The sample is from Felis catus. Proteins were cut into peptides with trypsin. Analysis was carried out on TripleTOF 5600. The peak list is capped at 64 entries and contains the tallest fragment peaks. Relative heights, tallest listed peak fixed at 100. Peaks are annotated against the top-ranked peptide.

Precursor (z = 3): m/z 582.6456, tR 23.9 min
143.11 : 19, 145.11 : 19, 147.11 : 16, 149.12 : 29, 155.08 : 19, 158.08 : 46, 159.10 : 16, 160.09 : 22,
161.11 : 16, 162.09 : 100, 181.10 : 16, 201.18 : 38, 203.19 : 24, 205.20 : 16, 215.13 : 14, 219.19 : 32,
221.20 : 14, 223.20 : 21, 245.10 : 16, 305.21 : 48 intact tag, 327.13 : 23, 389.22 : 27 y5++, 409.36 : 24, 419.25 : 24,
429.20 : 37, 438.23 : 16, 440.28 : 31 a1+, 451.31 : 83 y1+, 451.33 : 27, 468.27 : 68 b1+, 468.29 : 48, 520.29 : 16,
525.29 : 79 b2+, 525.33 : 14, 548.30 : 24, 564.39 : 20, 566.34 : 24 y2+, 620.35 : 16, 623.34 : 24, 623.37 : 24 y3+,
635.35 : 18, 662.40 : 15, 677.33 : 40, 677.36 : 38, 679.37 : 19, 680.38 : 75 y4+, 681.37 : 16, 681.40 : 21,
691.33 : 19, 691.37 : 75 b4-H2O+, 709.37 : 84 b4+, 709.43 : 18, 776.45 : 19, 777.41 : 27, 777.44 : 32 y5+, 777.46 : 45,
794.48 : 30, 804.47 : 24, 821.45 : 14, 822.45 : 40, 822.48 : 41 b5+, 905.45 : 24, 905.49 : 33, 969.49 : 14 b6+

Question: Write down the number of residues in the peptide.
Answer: 11 residues long.

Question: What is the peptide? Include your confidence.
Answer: (+304.21)-YGPSLM(+15.99)PGGDK(+304.21), 99%

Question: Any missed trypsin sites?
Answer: None present.

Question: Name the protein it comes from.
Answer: 6-phosphogluconate dehydrogenase, decarboxylating (PGD, A0ABI8A0Y7), residues 137 to 147.

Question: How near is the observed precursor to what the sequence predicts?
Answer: The calculated m/z is 582.6499, so the error is -7.4 ppm.